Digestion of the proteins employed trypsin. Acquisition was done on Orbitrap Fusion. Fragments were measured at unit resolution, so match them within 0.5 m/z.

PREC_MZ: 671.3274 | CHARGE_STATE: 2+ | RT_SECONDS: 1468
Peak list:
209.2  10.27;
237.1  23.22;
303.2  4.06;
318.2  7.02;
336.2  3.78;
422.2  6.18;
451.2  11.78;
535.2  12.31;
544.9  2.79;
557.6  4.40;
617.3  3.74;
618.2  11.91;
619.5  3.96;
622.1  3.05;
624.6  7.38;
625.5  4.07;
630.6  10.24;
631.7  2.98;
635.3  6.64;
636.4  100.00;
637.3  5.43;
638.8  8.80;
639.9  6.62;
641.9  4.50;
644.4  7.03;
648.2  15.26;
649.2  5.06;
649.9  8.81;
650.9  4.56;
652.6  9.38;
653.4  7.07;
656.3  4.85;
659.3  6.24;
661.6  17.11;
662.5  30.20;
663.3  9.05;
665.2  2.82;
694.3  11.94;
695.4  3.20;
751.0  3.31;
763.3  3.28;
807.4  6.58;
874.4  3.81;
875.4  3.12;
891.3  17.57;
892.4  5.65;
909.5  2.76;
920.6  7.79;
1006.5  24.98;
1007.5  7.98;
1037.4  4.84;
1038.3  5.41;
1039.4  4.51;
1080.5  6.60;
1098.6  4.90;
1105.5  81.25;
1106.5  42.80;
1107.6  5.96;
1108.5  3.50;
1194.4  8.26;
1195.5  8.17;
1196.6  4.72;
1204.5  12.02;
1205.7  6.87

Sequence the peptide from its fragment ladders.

From precursor m/z 671.3274 and charge 2+, the neutral mass comes to 1340.640 Da.

Here is the y series, read from the C-terminus and starting from water plus a proton (19.018):
y(n) 422.2: +403.2 = an open gap
y(n) 535.2: +113.0 = L/I
y(n) 648.2: +113.0 = L/I
y(n) 763.3: +115.1 = D
y(n) 891.3: +128.0 = K/Q
y(n) 1006.5: +115.2 = D
y(n) 1105.5: +99.0 = V
y(n) 1204.5: +99.0 = V
Last y ion to MH+: 137.1 = H

Take a proton (1.007) as the start and read the b series from the N-terminus:
b2 237.1: +236.1 = possibly H + V
b3 336.2: +99.1 = V
b4 451.2: +115.0 = D
b6 694.3: +243.1 = possibly D + K/Q, or E + N, or G + W, or R + S
b7 807.4: +113.1 = L/I
b9 1080.5: +273.1 = possibly C(+57.02) + L/I, or S + W
Beyond the last b ion, up to the whole peptide (MH+, less water): 243.1 = possibly D + K/Q, or E + N, or G + W, or R + S

From b 1080.5, y 422.2 and the neutral mass: 160.0 = C(+57.02)

So far the sequence reads HVVD(K/Q)DLLC[+57.0215][243.1 Da], with masses in place of the unread parts. L stands for leucine or isoleucine, which have the same mass.

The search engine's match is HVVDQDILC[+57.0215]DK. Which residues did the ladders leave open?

DK accounts for the 243.1 gap (calc. 243.122).
Total: 1340.639 Da calculated, 1340.640 Da from the precursor.

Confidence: 99%
Annotation:
a2: 209.2
b2: 237.1
b3-H2O: 318.2
b3: 336.2
y3: 422.2
b4: 451.2
y4: 535.2
y5: 648.2
y5 M+1: 649.2
parent-H2O^2: 662.5
b6: 694.3
b6 M+1: 695.4
y6: 763.3
b7: 807.4
y7-NH3: 874.4
y7: 891.3
y8: 1006.5
y8 M+1: 1007.5
b9: 1080.5
y9: 1105.5
y9 M+1: 1106.5
y10: 1204.5
y10 M+1: 1205.7